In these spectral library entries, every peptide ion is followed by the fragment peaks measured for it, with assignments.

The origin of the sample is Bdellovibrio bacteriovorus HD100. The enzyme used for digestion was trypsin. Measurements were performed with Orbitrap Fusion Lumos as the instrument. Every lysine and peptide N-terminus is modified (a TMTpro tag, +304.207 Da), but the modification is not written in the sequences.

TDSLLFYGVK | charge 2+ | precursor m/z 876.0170
```text
mz = 210.391, i = 5
mz = 226.822, i = 100
mz = 226.835, i = 6
mz = 227.630, i = 4
mz = 230.170, i = 16
mz = 232.176, i = 7
mz = 243.402, i = 5
mz = 305.214, i = 9, ion = cleaved tag
mz = 323.224, i = 6
mz = 406.261, i = 11, ion = b1
mz = 414.551, i = 5
mz = 428.901, i = 5
mz = 430.664, i = 4
mz = 451.320, i = 39, ion = y1
mz = 470.473, i = 5
mz = 477.069, i = 6
mz = 480.976, i = 5
mz = 507.321, i = 6
mz = 521.288, i = 20, ion = b2
mz = 521.333, i = 5
mz = 550.387, i = 9, ion = y2
mz = 564.399, i = 5
mz = 607.409, i = 31, ion = y3
mz = 608.322, i = 24, ion = b3
mz = 610.336, i = 6
mz = 643.542, i = 5
mz = 682.300, i = 6
mz = 693.410, i = 9, ion = a4
mz = 714.645, i = 4
mz = 721.406, i = 35, ion = b4
mz = 745.436, i = 7
mz = 770.470, i = 24, ion = y4
mz = 834.486, i = 35, ion = b5
mz = 867.505, i = 6, ion = precursor-NH3^2
mz = 868.615, i = 5
mz = 896.456, i = 6
mz = 917.540, i = 18, ion = y5
mz = 918.542, i = 19, ion = y5 M+1
mz = 954.561, i = 7
mz = 981.554, i = 22, ion = b6
mz = 982.557, i = 24, ion = b6 M+1
mz = 1030.634, i = 6, ion = y6
mz = 1031.631, i = 11
mz = 1113.936, i = 5
mz = 1144.622, i = 14, ion = b7
mz = 1145.625, i = 16, ion = b7 M+1
mz = 1201.639, i = 5, ion = b8
mz = 1202.644, i = 13
mz = 1300.711, i = 5, ion = b9
mz = 1301.711, i = 6, ion = b9 M+1
mz = 1590.894, i = 25
mz = 1591.878, i = 33
mz = 1593.905, i = 8
mz = 1594.900, i = 28
mz = 1596.911, i = 20
mz = 1597.888, i = 9
```
Confidence: very high, 99%

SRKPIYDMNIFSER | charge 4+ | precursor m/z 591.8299
```text
mz = 175.119, i = 22, ion = y1
mz = 211.143, i = 3
mz = 226.818, i = 57
mz = 226.834, i = 7
mz = 230.169, i = 7
mz = 243.422, i = 4
mz = 248.145, i = 3
mz = 264.149, i = 13
mz = 305.214, i = 8, ion = cleaved tag
mz = 323.225, i = 3
mz = 327.554, i = 4, ion = b3^3
mz = 356.155, i = 4
mz = 374.167, i = 3, ion = y3-NH3
mz = 376.252, i = 7
mz = 388.289, i = 6
mz = 391.193, i = 12, ion = y3
mz = 396.763, i = 5
mz = 407.686, i = 29
mz = 418.298, i = 5
mz = 443.224, i = 7
mz = 451.320, i = 9
mz = 457.220, i = 6
mz = 482.314, i = 29, ion = b3-NH3^2
mz = 490.296, i = 26, ion = b7^3
mz = 490.630, i = 26, ion = b7^3 M+1
mz = 538.261, i = 19, ion = y4
mz = 562.659, i = 8
mz = 571.990, i = 42, ion = b9^3
mz = 587.575, i = 8, ion = precursor-NH3^4
mz = 587.822, i = 8, ion = precursor-NH3^4 M+1
mz = 600.352, i = 6
mz = 609.686, i = 9, ion = b10^3
mz = 649.369, i = 4
mz = 651.344, i = 8, ion = y5
mz = 654.373, i = 4
mz = 654.873, i = 15
mz = 659.370, i = 8
mz = 668.364, i = 6
mz = 729.720, i = 19
mz = 735.390, i = 100
mz = 737.733, i = 16
mz = 745.056, i = 16
mz = 745.399, i = 21
mz = 783.383, i = 20
mz = 833.963, i = 4
mz = 843.492, i = 12
mz = 849.473, i = 4
mz = 854.420, i = 12
mz = 857.484, i = 15, ion = b9^2
mz = 896.425, i = 26, ion = y7
mz = 983.461, i = 7
mz = 987.498, i = 4
mz = 1014.006, i = 16
mz = 1022.514, i = 44
mz = 1037.017, i = 19
mz = 1066.500, i = 12
mz = 1148.612, i = 6
mz = 1174.516, i = 7, ion = y9
mz = 1258.808, i = 3
mz = 1384.653, i = 12, ion = y11
```
Confidence: very high, 99%

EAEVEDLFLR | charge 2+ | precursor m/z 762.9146
```text
mz = 175.119, i = 20, ion = y1
mz = 226.812, i = 45
mz = 226.828, i = 100
mz = 271.176, i = 8, ion = y2-NH3
mz = 336.635, i = 9
mz = 370.846, i = 8
mz = 434.257, i = 18, ion = b1
mz = 548.355, i = 81, ion = y4
mz = 554.565, i = 7
mz = 587.752, i = 8
mz = 634.334, i = 22, ion = b3
mz = 663.379, i = 15, ion = y5
mz = 733.402, i = 17, ion = b4
mz = 745.375, i = 13
mz = 891.498, i = 14, ion = y7
mz = 977.473, i = 62, ion = b6
mz = 1020.537, i = 10, ion = y8
mz = 1090.557, i = 14, ion = b7
mz = 1091.569, i = 28, ion = y9
mz = 1220.600, i = 9
mz = 1295.656, i = 9
mz = 1346.671, i = 13
mz = 1347.658, i = 11
mz = 1363.680, i = 61
mz = 1364.685, i = 100
mz = 1367.697, i = 78
mz = 1369.700, i = 54
mz = 1392.687, i = 10
```
Confidence: very high, 99%

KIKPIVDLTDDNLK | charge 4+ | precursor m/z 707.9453
```text
mz = 226.813, i = 9
mz = 226.829, i = 15
mz = 230.170, i = 16
mz = 233.180, i = 5
mz = 305.214, i = 13, ion = cleaved tag
mz = 369.262, i = 6, ion = b1^2
mz = 388.288, i = 9
mz = 418.974, i = 5
mz = 425.804, i = 6, ion = b2^2
mz = 427.971, i = 4
mz = 428.305, i = 18, ion = b3^3
mz = 451.319, i = 100, ion = y1
mz = 489.018, i = 7
mz = 498.350, i = 14, ion = b5^3
mz = 531.373, i = 11, ion = b6^3
mz = 563.393, i = 5
mz = 564.401, i = 27, ion = y2
mz = 569.383, i = 4
mz = 569.715, i = 75, ion = b7^3
mz = 598.080, i = 4
mz = 607.411, i = 17, ion = b8^3
mz = 641.091, i = 12, ion = b9^3
mz = 641.954, i = 16, ion = b3^2
mz = 678.445, i = 17, ion = y3
mz = 679.440, i = 18, ion = b10^3
mz = 703.689, i = 25, ion = precursor-NH3^4
mz = 703.938, i = 27, ion = precursor-NH3^4 M+1
mz = 717.778, i = 26, ion = b11^3
mz = 756.125, i = 26
mz = 776.513, i = 16
mz = 777.012, i = 17
mz = 793.472, i = 18, ion = y4
mz = 854.070, i = 22, ion = b7^2
mz = 885.878, i = 12
mz = 886.542, i = 17
mz = 890.198, i = 25
mz = 908.499, i = 15, ion = y5
mz = 910.614, i = 6, ion = b8^2
mz = 941.090, i = 6
mz = 982.039, i = 5
mz = 984.049, i = 5
mz = 997.607, i = 5
mz = 998.602, i = 5
mz = 999.103, i = 7
mz = 1009.545, i = 10, ion = y6
mz = 1018.653, i = 3, ion = b10^2
mz = 1019.153, i = 6, ion = b10^2 M+1
mz = 1053.121, i = 4
mz = 1055.622, i = 3
mz = 1061.598, i = 3
mz = 1076.163, i = 4, ion = b11^2
mz = 1076.667, i = 7, ion = b11^2 M+1
mz = 1122.632, i = 6, ion = y7
mz = 1125.773, i = 2
mz = 1127.784, i = 4
mz = 1133.181, i = 6, ion = b12^2
mz = 1133.679, i = 9, ion = b12^2 M+1
mz = 1251.753, i = 6
mz = 1253.726, i = 7
mz = 1254.227, i = 13
mz = 1257.746, i = 8
mz = 1259.762, i = 9
mz = 1841.088, i = 3
mz = 2341.426, i = 3
```
Confidence: very high, 99%